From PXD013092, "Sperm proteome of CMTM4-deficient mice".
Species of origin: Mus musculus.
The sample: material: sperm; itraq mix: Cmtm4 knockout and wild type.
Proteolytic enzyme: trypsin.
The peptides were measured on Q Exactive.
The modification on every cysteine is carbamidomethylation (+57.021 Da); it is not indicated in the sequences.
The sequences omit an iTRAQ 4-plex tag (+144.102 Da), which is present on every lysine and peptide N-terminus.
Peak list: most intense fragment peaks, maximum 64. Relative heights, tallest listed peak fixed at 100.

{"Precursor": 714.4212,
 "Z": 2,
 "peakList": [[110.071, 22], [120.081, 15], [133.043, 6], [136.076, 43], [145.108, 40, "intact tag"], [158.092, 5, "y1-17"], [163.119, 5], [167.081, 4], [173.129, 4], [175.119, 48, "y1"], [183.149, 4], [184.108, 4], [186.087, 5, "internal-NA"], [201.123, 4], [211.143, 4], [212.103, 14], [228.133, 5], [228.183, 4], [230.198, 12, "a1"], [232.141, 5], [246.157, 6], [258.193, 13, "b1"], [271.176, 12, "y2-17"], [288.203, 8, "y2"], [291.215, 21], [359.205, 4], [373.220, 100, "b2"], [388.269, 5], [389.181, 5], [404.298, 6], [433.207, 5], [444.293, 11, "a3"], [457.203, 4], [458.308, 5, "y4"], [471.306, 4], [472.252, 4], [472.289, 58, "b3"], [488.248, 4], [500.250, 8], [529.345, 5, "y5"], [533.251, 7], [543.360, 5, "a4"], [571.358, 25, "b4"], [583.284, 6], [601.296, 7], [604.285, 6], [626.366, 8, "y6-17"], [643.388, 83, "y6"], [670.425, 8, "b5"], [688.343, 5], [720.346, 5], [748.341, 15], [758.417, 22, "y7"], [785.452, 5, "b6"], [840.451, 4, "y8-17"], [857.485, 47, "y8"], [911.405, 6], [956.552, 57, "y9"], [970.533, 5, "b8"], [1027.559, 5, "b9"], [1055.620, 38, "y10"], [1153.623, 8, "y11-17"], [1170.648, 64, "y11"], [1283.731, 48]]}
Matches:
1. IDVVVN(deam)NAGILR: 0.99
Mods: deamidation on N6; Formula: C60[13C]3H110N17[15N]O19; Error: +0.9 ppm; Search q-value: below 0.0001; Source protein: Peroxisomal multifunctional enzyme type 2 (Hsd17b4, P51660); Residues: 93-104; Organism: Mus musculus; Neutral mass: 1426.828 Da